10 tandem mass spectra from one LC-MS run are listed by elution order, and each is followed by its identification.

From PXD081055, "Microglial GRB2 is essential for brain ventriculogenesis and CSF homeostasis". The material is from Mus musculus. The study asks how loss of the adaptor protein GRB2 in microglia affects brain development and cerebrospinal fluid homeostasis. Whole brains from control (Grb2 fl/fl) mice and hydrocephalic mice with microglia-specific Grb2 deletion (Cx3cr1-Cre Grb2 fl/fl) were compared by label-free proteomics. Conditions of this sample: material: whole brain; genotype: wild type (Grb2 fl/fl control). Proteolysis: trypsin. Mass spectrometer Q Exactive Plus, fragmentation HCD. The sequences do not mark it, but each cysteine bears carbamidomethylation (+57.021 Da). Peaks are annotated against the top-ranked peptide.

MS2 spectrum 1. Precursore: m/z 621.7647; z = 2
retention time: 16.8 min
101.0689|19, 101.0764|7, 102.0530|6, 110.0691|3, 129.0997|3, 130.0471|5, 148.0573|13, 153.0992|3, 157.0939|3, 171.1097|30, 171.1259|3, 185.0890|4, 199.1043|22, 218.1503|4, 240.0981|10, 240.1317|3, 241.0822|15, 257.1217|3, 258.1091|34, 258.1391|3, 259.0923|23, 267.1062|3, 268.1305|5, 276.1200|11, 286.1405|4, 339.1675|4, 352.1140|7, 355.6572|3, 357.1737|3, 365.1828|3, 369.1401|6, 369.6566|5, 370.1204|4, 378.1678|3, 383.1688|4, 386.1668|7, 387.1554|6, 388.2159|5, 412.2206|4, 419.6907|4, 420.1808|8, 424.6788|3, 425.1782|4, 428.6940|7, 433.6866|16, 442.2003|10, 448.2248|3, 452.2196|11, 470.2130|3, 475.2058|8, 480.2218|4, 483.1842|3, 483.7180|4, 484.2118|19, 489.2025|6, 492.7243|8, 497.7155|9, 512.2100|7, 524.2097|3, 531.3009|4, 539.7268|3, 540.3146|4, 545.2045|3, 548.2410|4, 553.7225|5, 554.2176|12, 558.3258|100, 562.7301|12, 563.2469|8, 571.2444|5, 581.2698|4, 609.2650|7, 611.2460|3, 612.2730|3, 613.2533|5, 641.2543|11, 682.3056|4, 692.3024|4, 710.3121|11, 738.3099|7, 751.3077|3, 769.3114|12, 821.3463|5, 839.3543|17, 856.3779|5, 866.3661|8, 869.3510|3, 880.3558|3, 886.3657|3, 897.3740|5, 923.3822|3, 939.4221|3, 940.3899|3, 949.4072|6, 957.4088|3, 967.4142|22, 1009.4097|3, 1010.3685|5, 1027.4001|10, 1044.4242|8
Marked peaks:
258.11: y2-H2O
259.09: y2-NH3
268.13: b3-H2O
276.12: y2
286.14: b3
339.17: b4-H2O
355.66: b7²⁺
357.17: b4
383.17: internal SASH
386.17: y3-H2O
387.16: y3-NH3
420.18: b8²⁺
425.18: internal ASHE
475.21: b9-H2O²⁺
480.22: internal PSASH
483.18: internal SHEE
484.21: b9²⁺
524.21: internal HEEQ
539.73: b10-NH3²⁺
548.24: b10²⁺
562.73: y10-NH3²⁺
571.24: y10²⁺
581.27: b6
609.27: internal PSASHE
613.25: prec-NH3²⁺
692.30: b7-H2O
710.31: b7
821.35: b8-H2O
839.35: b8
939.42: a9
949.41: b9-H2O
967.41: b9
1027.40: y9-NH3
1044.42: y9
ID: TPSASHEEQQE
Estimated probability: 0.99
Elemental formula: C49H75N15O23; Precursor error: -0.9 ppm; Cleavages seen: 9 of 10

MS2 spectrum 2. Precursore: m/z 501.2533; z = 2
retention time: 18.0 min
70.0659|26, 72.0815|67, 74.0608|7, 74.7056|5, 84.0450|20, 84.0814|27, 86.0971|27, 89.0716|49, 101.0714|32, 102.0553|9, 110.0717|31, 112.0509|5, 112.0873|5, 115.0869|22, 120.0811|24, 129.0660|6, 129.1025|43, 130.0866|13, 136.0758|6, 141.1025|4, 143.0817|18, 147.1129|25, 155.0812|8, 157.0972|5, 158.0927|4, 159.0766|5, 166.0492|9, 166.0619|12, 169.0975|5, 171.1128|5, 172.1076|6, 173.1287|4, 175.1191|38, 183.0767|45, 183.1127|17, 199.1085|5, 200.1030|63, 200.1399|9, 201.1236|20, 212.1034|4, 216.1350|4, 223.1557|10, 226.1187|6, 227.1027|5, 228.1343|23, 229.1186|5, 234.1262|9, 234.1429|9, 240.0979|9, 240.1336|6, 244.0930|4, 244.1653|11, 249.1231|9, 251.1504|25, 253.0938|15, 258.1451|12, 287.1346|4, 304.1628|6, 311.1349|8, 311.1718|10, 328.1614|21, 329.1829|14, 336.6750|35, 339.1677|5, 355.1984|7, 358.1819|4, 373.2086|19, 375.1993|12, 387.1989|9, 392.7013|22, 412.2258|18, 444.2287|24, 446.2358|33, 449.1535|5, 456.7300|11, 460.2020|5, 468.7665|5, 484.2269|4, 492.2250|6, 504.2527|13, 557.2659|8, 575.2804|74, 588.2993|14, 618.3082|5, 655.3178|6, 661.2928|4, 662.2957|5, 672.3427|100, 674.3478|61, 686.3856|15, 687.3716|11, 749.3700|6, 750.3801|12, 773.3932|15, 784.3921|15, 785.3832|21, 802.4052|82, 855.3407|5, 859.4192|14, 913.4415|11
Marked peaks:
72.08: immonium V
84.05: immonium E-H2O
101.07: immonium Q
102.06: immonium E
112.09: immonium R-NH3
158.09: y1-NH3
172.11: a2
175.12: y1
183.08: b2-NH3
200.10: b2
287.13: y2-NH3
304.16: y2
311.13: b3-NH3
328.16: b3
375.20: y3
392.70: y7-H2O²⁺
446.24: y4
456.73: y8-H2O²⁺
557.27: y5-H2O
575.28: y5
674.35: y6
784.39: y7-H2O
785.38: y7-NH3
802.41: y7
913.44: y8-NH3
ID: AQQVEAAER
Estimated probability: 0.99
Elemental formula: C40H68N14O16; Precursor error: -1.7 ppm; Cleavages seen: 7 of 8

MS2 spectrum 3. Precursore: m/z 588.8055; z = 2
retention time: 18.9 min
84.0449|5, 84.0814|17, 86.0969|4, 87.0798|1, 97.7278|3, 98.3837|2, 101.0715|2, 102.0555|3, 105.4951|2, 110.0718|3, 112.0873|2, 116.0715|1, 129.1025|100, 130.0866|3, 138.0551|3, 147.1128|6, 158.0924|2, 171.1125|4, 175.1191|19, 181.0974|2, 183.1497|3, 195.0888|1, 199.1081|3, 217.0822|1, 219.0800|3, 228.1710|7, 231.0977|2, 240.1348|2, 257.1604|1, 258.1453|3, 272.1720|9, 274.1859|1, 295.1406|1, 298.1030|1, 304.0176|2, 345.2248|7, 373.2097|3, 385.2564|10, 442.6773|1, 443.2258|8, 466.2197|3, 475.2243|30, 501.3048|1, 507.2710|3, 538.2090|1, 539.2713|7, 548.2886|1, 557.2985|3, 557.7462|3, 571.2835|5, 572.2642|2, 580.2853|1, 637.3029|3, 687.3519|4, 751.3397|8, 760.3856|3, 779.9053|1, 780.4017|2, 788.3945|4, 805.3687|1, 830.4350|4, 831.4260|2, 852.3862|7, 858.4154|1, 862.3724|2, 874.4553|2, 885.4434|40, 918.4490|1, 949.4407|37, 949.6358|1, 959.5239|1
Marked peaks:
84.08: immonium K-NH3
86.10: immonium L/I
112.09: immonium R-NH3
158.09: y1-NH3
175.12: y1
228.17: b2
443.23: y8-CH4SO²⁺
466.22: y8-H2O²⁺
475.22: y8²⁺
507.27: y9-CH4SO²⁺
539.27: y9²⁺
637.30: y5
751.34: y6
788.39: y7-CH4SO
852.39: y7
885.44: y8-CH4SO
949.44: y8
ID: VKPTNSM[Oxidation]IDR
Estimated probability: 0.99
Elemental formula: C48H85N15O17S; Precursor error: -0.3 ppm; Cleavages seen: 6 of 9

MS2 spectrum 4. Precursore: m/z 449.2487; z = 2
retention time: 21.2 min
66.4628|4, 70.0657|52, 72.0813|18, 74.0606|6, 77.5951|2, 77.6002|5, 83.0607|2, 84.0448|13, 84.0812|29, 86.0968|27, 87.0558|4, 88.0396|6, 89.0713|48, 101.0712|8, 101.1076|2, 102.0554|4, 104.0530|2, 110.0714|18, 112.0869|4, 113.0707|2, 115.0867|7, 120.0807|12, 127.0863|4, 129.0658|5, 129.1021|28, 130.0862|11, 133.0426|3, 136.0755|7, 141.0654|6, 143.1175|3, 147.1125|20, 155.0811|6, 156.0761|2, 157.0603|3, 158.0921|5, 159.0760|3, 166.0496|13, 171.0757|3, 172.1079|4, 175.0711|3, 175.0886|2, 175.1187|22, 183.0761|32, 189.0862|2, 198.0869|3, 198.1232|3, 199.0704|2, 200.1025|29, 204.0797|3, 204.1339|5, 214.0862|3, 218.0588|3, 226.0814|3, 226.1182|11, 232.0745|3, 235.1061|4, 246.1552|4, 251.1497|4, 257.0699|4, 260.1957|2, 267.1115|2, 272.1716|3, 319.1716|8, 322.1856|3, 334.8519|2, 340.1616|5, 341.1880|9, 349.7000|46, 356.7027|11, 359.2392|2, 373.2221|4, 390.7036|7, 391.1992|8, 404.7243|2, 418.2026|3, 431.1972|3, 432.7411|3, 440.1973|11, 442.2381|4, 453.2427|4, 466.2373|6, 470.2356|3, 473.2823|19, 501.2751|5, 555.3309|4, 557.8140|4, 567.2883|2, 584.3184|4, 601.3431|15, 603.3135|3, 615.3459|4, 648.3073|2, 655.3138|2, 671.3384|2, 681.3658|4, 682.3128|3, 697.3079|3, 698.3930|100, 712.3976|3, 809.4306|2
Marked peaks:
70.07: immonium P
84.04: immonium Q-NH3
86.10: immonium L/I
87.06: immonium N
101.07: immonium Q
112.09: immonium R-NH3
158.09: y1-NH3
172.11: a2
175.12: y1
183.08: b2-NH3
198.12: internal QP-CO
200.10: b2
226.12: internal QP
246.16: y2
340.16: internal PQN
341.19: y6-NH3²⁺
349.70: y6²⁺
359.24: y3
453.24: internal PQNL
473.28: y4
584.32: y5-NH3
601.34: y5
681.37: y6-NH3
698.39: y6
809.43: y7-NH3
ID: AQPQNLAR
Estimated probability: 0.99
Elemental formula: C37H64N14O12; Precursor error: +0.0 ppm; Cleavages seen: 6 of 7

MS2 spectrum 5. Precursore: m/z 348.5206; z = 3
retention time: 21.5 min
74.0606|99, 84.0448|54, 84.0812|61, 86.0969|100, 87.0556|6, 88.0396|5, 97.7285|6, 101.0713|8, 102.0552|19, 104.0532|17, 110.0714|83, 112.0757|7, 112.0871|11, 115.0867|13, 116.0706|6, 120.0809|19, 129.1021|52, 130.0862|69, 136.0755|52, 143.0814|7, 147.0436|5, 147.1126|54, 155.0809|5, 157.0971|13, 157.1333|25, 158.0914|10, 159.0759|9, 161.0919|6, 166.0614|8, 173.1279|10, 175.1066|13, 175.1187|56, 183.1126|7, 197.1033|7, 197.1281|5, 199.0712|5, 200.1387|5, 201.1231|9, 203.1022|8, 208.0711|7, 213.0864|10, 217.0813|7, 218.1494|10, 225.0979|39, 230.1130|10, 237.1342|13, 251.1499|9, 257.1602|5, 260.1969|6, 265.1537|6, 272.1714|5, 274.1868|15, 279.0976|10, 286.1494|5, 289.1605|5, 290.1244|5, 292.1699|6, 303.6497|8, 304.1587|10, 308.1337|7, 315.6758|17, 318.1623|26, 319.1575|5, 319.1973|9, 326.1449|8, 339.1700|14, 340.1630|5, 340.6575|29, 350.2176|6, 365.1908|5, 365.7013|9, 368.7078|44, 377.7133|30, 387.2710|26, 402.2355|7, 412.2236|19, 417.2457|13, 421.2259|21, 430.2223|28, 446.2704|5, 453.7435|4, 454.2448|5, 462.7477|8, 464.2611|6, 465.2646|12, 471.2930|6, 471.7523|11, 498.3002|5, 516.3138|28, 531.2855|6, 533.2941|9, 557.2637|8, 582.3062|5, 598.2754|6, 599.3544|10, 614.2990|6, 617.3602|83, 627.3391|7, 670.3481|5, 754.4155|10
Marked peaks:
74.06: a1
84.04: immonium E-H2O
86.10: immonium L/I
102.06: immonium E
110.07: immonium H
112.09: immonium R-NH3
158.09: y1-NH3
175.11: a2
175.12: y1
203.10: b2
257.16: y2-NH3
274.19: y2
308.13: internal TSH-H2O
326.14: internal TSH
368.71: y6-H2O²⁺
377.71: y6²⁺
387.27: y3
412.22: y7-H2O²⁺
421.23: y7²⁺
462.75: y8-H2O²⁺
471.75: y8²⁺
498.30: y4-H2O
516.31: y4
599.35: y5-H2O
617.36: y5
754.42: y6
ID: TTSHTELVR
Estimated probability: 0.99
Elemental formula: C43H74N14O16; Precursor error: -0.7 ppm; Cleavages seen: 8 of 8

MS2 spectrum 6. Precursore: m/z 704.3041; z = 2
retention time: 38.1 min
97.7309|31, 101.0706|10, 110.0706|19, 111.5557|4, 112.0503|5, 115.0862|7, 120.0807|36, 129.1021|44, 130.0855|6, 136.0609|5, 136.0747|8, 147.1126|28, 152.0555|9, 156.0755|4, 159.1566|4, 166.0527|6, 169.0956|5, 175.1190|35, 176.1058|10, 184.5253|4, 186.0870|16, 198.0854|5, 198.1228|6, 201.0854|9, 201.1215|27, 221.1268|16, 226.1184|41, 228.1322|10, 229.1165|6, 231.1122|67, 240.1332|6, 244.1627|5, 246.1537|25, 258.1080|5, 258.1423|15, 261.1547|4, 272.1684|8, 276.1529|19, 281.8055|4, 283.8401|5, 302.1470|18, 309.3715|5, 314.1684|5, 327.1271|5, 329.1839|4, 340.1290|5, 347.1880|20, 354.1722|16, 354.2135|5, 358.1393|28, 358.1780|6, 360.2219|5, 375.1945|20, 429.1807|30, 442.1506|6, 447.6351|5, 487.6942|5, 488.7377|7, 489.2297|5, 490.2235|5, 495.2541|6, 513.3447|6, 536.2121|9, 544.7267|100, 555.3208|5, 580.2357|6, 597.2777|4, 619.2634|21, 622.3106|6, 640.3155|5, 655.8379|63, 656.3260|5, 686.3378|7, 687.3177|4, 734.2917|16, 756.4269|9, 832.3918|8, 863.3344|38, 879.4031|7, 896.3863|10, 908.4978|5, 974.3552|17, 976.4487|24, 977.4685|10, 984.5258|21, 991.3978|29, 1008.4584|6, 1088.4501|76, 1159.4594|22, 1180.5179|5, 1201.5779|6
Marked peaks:
101.07: immonium Q
120.08: immonium F
169.10: internal AP
175.12: y1
198.12: internal PQ-CO
201.09: internal EA
221.13: a2
226.12: internal PQ
231.11: b2-H2O
246.15: y2
258.11: internal QE
302.15: b3-H2O
358.18: y3-NH3
375.19: y3
487.69: y8-NH3²⁺
490.22: y4
536.21: y9-NH3²⁺
544.73: y9²⁺
580.24: y10²⁺
619.26: y5
734.29: y6
863.33: y7
974.36: y8-NH3
991.40: y8
1088.45: y9
ID: FTAPQEDEDEAR
Estimated probability: 0.99
Elemental formula: C58H86N16O25; Precursor error: -1.0 ppm; Cleavages seen: 10 of 11

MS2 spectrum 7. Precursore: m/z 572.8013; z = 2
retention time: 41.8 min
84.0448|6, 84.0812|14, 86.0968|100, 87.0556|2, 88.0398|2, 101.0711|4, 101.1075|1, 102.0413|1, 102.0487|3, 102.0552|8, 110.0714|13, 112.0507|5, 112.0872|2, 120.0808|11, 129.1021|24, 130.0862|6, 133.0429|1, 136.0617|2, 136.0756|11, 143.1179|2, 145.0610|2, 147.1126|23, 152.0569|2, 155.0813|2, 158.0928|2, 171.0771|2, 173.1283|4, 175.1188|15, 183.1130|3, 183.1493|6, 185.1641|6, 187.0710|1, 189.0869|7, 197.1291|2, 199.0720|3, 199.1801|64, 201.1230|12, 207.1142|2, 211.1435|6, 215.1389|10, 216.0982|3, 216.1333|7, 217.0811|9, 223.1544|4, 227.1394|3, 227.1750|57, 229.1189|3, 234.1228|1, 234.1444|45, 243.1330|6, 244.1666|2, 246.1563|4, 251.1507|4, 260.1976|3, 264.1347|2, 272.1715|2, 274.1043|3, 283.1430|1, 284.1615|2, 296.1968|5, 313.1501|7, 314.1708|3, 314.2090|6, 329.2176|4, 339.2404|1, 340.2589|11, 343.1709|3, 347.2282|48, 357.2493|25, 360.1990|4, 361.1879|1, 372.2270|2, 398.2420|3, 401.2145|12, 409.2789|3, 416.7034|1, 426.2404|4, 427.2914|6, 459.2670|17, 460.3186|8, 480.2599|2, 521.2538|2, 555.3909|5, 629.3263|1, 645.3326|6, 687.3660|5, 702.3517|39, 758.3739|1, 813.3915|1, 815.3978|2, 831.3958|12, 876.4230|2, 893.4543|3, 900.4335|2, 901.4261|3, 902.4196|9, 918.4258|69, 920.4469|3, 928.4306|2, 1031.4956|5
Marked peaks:
84.04: immonium E-H2O
86.10: immonium L/I
87.06: immonium N
88.04: immonium D
102.06: immonium E
112.09: immonium R-NH3
158.09: y1-NH3
173.13: internal LS-CO
175.12: y1
183.11: internal LS-H2O
187.07: internal EG
189.09: internal SE-CO
199.07: internal SE-H2O
199.18: a2
201.12: internal LS
217.08: internal SE
227.18: b2
246.16: y2
274.10: internal SEG
296.20: b3-H2O
314.21: b3
343.17: y3-NH3
360.20: y3
459.27: y4
645.33: y6
702.35: y7
813.39: y8-H2O
831.40: y8
918.43: y9
ID: LLSEGADVNAR
Estimated probability: 0.99
Elemental formula: C47H81N15O18; Precursor error: -0.3 ppm; Cleavages seen: 8 of 10

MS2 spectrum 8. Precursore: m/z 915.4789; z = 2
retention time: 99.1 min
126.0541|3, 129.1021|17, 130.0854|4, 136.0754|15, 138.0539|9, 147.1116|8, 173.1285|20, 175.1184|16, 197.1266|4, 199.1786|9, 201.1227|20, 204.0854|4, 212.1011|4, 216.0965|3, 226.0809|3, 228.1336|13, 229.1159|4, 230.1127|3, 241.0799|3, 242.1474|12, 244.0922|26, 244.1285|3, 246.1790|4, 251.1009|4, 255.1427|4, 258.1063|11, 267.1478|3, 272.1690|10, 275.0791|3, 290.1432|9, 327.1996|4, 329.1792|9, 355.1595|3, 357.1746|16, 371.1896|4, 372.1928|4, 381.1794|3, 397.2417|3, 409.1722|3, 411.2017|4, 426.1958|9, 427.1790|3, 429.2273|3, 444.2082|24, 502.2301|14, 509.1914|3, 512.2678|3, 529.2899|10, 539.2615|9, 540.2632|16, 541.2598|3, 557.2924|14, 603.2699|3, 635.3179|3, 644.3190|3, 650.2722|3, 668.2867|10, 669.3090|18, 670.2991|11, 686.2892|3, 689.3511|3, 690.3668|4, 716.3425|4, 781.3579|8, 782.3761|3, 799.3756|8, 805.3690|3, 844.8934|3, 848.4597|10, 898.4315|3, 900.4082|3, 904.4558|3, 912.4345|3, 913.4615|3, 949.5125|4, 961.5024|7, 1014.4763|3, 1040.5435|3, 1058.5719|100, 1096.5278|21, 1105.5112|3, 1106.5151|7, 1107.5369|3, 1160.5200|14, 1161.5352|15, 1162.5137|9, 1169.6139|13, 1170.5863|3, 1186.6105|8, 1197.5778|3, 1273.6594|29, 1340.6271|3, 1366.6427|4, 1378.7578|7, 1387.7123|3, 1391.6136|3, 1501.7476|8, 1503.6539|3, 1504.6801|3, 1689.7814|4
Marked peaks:
129.10: y1-H2O
130.09: y1-NH3
147.11: y1
173.13: a2
201.12: b2
258.11: internal GAE
329.18: b3
355.16: internal PGAE
357.17: internal LQD
426.20: b4-H2O
427.18: b4-NH3
444.21: b4
529.29: a5
540.26: b5-NH3
557.29: b5
644.32: b6
961.50: y9
1040.54: y10-H2O
1058.57: y10
1169.61: y11-NH3
1186.61: y11
1273.66: y12
1501.75: y14
ID: SLQDLSQPGAEETTLLK
Estimated probability: 0.99
Elemental formula: C78H132N20O30; Precursor error: +0.8 ppm; Cleavages seen: 8 of 16

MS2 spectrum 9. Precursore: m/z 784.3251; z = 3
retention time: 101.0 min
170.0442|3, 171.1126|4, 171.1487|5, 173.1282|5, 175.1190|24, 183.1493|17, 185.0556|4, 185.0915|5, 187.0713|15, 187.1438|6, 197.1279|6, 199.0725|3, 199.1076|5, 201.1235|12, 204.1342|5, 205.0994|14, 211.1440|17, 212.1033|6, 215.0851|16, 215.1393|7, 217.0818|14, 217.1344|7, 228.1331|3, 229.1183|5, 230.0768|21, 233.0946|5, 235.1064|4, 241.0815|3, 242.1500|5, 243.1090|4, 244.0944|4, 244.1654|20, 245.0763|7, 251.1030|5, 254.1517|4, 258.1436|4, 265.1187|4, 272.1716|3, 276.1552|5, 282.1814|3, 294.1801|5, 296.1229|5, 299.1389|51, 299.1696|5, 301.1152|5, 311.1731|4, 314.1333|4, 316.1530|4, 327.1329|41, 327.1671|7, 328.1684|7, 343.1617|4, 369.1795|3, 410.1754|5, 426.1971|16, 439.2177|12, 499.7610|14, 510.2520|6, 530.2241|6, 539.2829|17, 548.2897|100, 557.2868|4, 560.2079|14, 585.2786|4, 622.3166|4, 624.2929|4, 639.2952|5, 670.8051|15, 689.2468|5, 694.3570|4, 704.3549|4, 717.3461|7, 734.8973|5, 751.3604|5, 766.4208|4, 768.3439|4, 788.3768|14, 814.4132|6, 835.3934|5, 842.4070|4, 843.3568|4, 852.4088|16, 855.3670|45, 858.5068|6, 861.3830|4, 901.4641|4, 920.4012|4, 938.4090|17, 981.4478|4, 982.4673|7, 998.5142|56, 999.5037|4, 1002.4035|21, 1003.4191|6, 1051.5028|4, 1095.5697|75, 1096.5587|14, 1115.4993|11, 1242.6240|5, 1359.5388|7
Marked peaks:
205.10: a2
215.09: b2-H2O
233.09: b2
258.14: y2-H2O
276.16: y2
328.17: b3-H2O
439.22: y3
510.25: y4
530.22: b5-H2O
639.30: y5
768.34: y6
843.36: b8-H2O
855.37: y7
938.41: y8-CH4SO
1002.40: y8
1115.50: y9
1359.54: y11
ID: MTLSDPSEMDELM[Oxidation]SEEAYEK
Estimated probability: 0.99
Elemental formula: C96H151N21O41S3; Precursor error: -0.2 ppm; Cleavages seen: 10 of 19

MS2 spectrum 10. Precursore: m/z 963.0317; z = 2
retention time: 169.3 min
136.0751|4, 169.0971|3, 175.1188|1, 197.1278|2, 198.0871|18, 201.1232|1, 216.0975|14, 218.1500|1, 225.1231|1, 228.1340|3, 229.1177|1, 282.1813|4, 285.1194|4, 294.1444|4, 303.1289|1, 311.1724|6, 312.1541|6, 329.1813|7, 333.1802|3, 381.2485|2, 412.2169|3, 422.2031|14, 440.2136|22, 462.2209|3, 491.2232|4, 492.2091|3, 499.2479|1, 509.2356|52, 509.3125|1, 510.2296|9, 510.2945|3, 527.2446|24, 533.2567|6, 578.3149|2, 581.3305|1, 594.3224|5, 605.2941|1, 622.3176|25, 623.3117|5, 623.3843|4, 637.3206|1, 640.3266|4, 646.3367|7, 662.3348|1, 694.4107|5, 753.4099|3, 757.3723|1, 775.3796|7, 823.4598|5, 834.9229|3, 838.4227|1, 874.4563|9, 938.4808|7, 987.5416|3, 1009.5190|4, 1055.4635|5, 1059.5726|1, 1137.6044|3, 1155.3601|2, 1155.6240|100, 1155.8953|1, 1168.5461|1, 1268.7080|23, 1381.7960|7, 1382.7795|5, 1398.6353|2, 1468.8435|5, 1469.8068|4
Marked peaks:
169.10: internal PA
198.09: internal SQ-H2O
201.12: y2-NH3
216.10: internal SQ
218.15: y2
225.12: b2-NH3
229.12: internal VE
282.18: internal LPA
285.12: internal SQS-H2O
303.13: internal SQS
311.17: b3-H2O
312.15: b3-NH3
329.18: b3
333.18: y3
381.25: internal PAIV
440.21: b4-NH3
462.22: y4
510.29: internal PAIVE
527.24: b5-NH3
533.26: y5
578.31: y11²⁺
640.33: b6-NH3
646.34: y6
753.41: b7-NH3
757.37: y7-H2O
775.38: y7
874.46: y8
987.54: y9
1137.60: y11-H2O
1155.62: y11
1268.71: y12
1381.80: y13
1468.84: y14
ID: QLSQSLLPAIVELAEDAK
Estimated probability: 0.98
Elemental formula: C85H145N21O29; Precursor error: -1.5 ppm; Cleavages seen: 13 of 17